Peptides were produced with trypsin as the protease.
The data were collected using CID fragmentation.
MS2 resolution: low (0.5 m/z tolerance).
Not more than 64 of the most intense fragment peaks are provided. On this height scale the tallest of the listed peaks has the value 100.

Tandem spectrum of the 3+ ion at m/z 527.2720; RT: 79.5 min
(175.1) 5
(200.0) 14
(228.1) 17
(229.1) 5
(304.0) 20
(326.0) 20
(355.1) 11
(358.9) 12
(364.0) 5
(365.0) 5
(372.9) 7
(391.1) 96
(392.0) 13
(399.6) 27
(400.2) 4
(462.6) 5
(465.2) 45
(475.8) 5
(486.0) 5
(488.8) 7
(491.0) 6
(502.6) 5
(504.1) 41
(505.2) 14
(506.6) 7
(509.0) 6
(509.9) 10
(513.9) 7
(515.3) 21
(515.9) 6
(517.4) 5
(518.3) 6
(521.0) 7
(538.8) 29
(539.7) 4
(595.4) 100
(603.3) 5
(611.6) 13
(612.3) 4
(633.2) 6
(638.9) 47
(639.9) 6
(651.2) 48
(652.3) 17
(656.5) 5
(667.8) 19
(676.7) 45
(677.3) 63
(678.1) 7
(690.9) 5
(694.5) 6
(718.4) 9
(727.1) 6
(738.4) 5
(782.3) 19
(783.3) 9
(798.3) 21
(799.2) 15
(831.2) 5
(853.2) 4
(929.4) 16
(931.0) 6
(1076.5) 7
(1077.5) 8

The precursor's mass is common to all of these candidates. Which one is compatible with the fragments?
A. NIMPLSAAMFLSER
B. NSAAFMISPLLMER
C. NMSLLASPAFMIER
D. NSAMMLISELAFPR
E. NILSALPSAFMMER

(A)

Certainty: confident
Explained peaks: 595.4 b11^2 | 391.1 y3 | 677.3 y12^2 | 651.2 y5 | 638.9 b12^2 | 465.2 b9^2 | 504.1 y4 | 538.8 b10^2 | 399.6 b8^2 | 798.3 b8 | 326.0 y5^2 | 304.0 y2 | 667.8 y12-H2O^2 | 782.3 y6 | 652.3 y5 isotope | 228.1 b2 | 929.4 b9 | 505.2 y4 isotope | 200.0 a2 | 611.6 y11^2 | 392.0 y3 isotope | 358.9 b3 | 355.1 b7-H2O^2 | 783.3 y6 isotope | 1076.5 b10 | 727.1 b7 | 633.2 y5-H2O | 364.0 b7^2 | 462.6 y8^2 | 175.1 y1 | 853.2 y7